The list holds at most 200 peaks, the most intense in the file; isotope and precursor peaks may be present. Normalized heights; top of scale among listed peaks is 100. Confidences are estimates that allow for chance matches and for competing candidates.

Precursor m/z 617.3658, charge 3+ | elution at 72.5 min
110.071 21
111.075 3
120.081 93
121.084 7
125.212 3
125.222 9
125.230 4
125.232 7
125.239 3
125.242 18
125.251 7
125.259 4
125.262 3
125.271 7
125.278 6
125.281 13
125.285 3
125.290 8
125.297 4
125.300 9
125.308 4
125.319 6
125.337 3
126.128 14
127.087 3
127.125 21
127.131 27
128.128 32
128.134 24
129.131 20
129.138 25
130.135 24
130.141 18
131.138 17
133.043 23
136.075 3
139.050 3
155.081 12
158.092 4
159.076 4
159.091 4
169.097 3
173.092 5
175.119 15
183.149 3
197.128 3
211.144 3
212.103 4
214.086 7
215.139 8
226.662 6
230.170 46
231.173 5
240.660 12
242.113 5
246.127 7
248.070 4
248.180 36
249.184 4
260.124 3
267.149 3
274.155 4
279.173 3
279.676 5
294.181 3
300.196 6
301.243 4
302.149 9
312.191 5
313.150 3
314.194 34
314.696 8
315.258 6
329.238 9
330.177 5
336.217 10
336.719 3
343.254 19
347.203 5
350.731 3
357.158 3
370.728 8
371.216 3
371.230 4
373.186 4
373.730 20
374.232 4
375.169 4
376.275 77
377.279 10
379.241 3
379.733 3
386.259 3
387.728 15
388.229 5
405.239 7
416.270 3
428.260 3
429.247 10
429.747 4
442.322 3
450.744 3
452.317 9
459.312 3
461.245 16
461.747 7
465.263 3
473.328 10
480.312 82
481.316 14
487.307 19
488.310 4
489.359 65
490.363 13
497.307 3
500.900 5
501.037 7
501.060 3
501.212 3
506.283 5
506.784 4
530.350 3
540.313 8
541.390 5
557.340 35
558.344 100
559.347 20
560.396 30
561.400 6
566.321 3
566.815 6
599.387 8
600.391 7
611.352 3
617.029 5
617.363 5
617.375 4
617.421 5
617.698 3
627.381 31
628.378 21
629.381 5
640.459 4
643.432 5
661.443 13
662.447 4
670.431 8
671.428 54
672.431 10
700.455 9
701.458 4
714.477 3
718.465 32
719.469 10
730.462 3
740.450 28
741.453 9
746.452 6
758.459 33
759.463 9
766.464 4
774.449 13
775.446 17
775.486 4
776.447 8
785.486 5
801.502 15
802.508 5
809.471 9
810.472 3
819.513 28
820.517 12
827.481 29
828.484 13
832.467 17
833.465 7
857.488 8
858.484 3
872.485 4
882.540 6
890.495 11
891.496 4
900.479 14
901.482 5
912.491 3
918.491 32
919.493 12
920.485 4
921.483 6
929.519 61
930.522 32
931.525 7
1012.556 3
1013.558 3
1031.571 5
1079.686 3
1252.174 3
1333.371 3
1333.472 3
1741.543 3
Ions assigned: 376.275 is y1 +K[TMT6plex], 489.359 is y2 +I, 560.396 is y3 +A, 661.443 is y4 +T, 718.465 is y5 +G, 819.513 is y6 +T, 329.238 is b1 +[TMT6plex]-V, 416.270 is b2 +S, 487.307 is b3 +A, 558.344 is b4 +A, 671.428 is b5 +L, 758.459 is b6 +S, 918.491 is b7 +C[Carbamidomethyl], 1031.571 is b8 +I, 643.432 is y4-H2O, 700.455 is y5-H2O, 350.731 is y5-H2O++, 801.502 is y6-H2O, 740.450 is b6-H2O, 900.479 is b7-H2O, 1013.558 is b8-H2O, 301.243 is a1, 459.312 is a3, 530.350 is a4, 730.462 is a6, 890.495 is a7, 617.363 is precursor+++, 242.113 is internal TGT-H2O, 260.124 is internal TGT, 357.158 is internal C[Carbamidomethyl]IT-H2O, 375.169 is internal C[Carbamidomethyl]IT, 133.043 is immonium C(cam), 230.170 is tag ion, 126.128 is reporter ion, 127.125 is reporter ion, 127.131 is reporter ion, 128.128 is reporter ion, 128.134 is reporter ion, 129.131 is reporter ion, 129.138 is reporter ion, 130.135 is reporter ion, 130.141 is reporter ion, 131.138 is reporter ion, 231.173 is tag ion iso1, 377.279 is y1 iso1, 488.310 is b3 iso1, 490.363 is y2 iso1, 559.347 is b4 iso1, 561.400 is y3 iso1, 617.698 is precursor+++ iso1, 662.447 is y4 iso1, 672.431 is b5 iso1, 701.458 is y5-H2O iso1, 719.469 is y5 iso1, 741.453 is b6-H2O iso1, 759.463 is b6 iso1, 802.508 is y6-H2O iso1, 820.517 is y6 iso1, 891.496 is a7 iso1, 901.482 is b7-H2O iso1, 919.493 is b7 iso1
What it could be:
#1 [TMT6plex]-VSAALSC[Carbamidomethyl]ITGTAIK[TMT6plex]	high
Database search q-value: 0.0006 | From protein: RNA 3'-terminal phosphate cyclase (RTCA, A0A8C5BHI0) | Position in protein: 22-35

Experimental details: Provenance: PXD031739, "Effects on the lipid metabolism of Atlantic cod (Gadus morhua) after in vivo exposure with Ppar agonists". organism=Gadus morhua. Sample conditions: material: liver. Peptides were generated by digestion with trypsin. Mass spectrometer: Q Exactive. Fragmentation method: HCD.